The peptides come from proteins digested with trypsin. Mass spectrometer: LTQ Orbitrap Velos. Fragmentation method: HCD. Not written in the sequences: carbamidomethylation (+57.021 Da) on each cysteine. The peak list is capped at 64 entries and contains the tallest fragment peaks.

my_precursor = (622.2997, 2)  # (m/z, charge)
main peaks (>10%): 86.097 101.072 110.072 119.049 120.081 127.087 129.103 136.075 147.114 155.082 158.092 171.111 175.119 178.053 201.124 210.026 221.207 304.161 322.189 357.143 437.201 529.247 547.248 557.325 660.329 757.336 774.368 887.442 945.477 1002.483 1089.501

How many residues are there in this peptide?
Its length is 11 residues.

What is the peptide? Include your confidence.
1. GPSDINLQDER (99%)

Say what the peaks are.
175.119 y1, 304.161 y2, 127.087 a2, 86.097 Imm-L/I, 774.368 y6, 155.082 b2, 158.092 y1-NH3, 101.072 Imm-Q, 357.143 b4, 1089.501 y9, 887.442 y7, 529.247 y4-H2O, 1002.483 y8, 660.329 y5, 547.248 y4, 757.336 y6-NH3

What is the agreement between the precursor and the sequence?
Theory gives m/z 622.2993; the error is then +0.6 ppm.

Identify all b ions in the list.
b2 and b4.